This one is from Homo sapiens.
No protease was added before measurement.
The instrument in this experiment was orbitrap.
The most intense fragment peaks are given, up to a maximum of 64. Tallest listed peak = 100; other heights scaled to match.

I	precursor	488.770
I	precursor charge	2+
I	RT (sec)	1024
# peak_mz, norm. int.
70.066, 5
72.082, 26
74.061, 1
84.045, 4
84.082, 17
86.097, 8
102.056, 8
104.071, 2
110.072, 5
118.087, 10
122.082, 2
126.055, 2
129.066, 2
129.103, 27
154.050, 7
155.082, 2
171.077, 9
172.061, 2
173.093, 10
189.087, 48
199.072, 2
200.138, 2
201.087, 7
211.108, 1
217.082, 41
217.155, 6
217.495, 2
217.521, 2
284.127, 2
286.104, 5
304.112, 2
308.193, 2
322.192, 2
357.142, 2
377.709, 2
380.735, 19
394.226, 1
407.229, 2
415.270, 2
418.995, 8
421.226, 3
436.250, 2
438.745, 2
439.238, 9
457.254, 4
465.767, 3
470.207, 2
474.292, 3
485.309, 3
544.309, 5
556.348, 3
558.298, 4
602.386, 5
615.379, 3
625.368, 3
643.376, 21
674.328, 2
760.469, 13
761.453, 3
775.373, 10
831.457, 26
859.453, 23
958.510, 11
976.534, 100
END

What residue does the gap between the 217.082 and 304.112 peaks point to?
The distance between the peaks is 87.030, which fits the residue mass of serine (S), 87.032.

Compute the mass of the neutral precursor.
975.525 Da; that is (m/z − 1.00728) times 2.

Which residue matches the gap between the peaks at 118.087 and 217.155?
Here the gap is 99.068, a match for valine (V) with its residue mass of 99.068.

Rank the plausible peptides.
SESAKKEVV [0.99]

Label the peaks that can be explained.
{"976.534": "precursor", "189.087": "a2", "217.082": "b2", "831.457": "a8", "72.082": "V immonium", "859.453": "b8", "380.735": "y7 2+", "84.082": "K-NH3 immonium", "118.087": "y1", "102.056": "E immonium", "217.155": "y2", "602.386": "y5", "286.104": "b3-H2O", "84.045": "E-H2O immonium", "474.292": "y4", "421.226": "b8-H2O 2+", "485.309": "KKEV internal", "415.270": "SAKK internal", "357.142": "b4-H2O", "199.072": "b2-H2O", "304.112": "b3", "436.250": "y8-H2O 2+"}

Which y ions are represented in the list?
y1, y2, y4, y5 and y7.